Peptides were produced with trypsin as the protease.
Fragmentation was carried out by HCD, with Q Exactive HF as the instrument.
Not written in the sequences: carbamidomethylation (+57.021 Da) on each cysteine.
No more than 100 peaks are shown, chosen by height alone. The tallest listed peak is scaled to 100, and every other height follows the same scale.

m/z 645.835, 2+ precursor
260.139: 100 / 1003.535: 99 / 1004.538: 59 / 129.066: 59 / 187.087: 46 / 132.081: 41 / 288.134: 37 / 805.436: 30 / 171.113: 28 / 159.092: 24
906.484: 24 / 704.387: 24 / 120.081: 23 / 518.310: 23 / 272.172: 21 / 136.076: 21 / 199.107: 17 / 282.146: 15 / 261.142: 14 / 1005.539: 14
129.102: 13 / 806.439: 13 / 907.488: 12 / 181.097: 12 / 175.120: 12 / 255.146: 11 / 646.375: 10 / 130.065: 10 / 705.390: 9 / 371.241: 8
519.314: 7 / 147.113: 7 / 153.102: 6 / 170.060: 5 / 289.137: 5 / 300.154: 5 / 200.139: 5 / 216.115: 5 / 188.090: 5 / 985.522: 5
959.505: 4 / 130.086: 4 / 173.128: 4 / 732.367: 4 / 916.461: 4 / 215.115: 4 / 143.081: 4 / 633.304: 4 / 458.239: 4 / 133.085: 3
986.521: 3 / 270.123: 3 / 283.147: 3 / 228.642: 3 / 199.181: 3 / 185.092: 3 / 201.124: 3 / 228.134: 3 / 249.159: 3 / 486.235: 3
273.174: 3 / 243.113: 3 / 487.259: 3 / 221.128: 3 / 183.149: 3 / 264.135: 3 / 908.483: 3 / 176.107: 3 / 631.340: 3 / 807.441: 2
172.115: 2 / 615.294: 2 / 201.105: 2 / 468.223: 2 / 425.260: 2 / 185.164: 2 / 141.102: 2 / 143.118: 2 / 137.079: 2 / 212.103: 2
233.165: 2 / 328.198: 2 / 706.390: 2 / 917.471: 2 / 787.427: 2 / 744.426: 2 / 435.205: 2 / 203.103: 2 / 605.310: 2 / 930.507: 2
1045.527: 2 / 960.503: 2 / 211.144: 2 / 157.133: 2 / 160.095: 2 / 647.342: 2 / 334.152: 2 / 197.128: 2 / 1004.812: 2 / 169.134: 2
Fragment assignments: 175.12 [y1 +R] | 272.17 [y2 +P] | 371.24 [y3 +V] | 518.31 [y4 +F] | 704.39 [y5 +W] | 805.44 [y6 +T] | 906.48 [y7 +T] | 1003.54 [y8 +P] | 288.13 [b2 +TW] | 486.24 [b4 +PT] | 255.15 [y2-NH3] | 787.43 [y6-H2O] | 985.52 [y8-H2O] | 270.12 [b2-H2O] | 468.22 [b4-H2O] | 260.14 [a2] | 458.24 [a4] | 169.13 [internal-VP-CO] | 171.11 [internal-PT-CO] | 181.10 [internal-PT-H2O] | 185.09 [internal-TT-H2O] | 197.13 [internal-VP] | 199.11 [internal-PT] | 203.10 [internal-TT] | 282.15 [internal-PTT-H2O] | 300.15 [internal-PTT] | 334.15 [internal-WF] | 435.21 [internal-TWF] | 633.30 [internal-PTTWF] | 732.37 [internal-PTTWFV] | 120.08 [imm F] | 159.09 [imm W] | 160.10 [imm W isotope] | 172.12 [internal-PT-CO isotope] | 261.14 [a2 isotope] | 273.17 [y2 isotope] | 283.15 [internal-PTT-H2O isotope] | 289.14 [b2 isotope] | 519.31 [y4 isotope] | 705.39 [y5 isotope] | 706.39 [y5 2nd isotope] | 806.44 [y6 isotope] | 807.44 [y6 2nd isotope] | 907.49 [y7 isotope] | 986.52 [y8-H2O isotope] | 1004.54 [y8 isotope] | 1005.54 [y8 2nd isotope]
Sequences that fit:
1) TWPTTWFVPR - confident
PTMs: none | Formula: C64H87N15O14 | Monoisotopic mass: 1289.6557 Da | Neutral mass: 1289.655 Da | Order not fixed by the main ion series: T1-W2